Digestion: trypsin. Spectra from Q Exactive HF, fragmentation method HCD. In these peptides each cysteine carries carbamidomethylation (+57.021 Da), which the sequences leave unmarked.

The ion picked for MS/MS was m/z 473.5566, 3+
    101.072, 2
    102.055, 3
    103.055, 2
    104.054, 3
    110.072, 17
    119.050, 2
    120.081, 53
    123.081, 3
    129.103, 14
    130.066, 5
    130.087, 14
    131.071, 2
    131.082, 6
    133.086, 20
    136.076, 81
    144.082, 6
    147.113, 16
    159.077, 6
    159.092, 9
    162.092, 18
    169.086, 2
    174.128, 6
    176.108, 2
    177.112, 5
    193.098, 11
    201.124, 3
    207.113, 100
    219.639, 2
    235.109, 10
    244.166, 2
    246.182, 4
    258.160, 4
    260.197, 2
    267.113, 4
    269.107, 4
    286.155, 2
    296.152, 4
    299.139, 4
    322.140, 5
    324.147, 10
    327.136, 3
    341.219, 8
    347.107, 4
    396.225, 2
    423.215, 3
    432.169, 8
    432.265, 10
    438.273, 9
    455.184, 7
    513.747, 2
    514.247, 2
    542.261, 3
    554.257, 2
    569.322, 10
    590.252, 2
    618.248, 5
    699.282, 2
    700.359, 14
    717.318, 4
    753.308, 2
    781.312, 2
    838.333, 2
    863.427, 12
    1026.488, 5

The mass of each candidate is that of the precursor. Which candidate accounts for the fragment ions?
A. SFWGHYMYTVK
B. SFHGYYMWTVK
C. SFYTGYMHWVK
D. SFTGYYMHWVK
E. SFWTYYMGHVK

Answer: D
Ion types: b and y; matched: 4 for A, 3 for B, 7 for C, 10 for D and 4 for E.

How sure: high
Peak identities:
ion	m/z
Imm-M	104.054
Imm-H	110.072
Imm-F	120.081
y1-H2O	129.103
y1-NH3	130.087
int(TG-CO)	131.082
Imm-Y	136.076
y1	147.113
int(TG)	159.077
Imm-W	159.092
a2	207.113
b2	235.109
y2	246.182
int(WV-CO)	258.160
int(MH)	269.107
int(WV)	286.155
int(HW-CO)	296.152
int(YY-CO)	299.139
int(TGY)	322.140
int(HW)	324.147
int(YY)	327.136
int(HWV)	423.215
int(YMH)	432.169
y3	432.265
int(MHW)	455.184
y7(2+)	513.747
y7(2+) iso1	514.247
y8(2+)	542.261
int(MHWV)	554.257
y4	569.322
int(YMHW)	618.248
y5	700.359
y6	863.427
y7	1026.488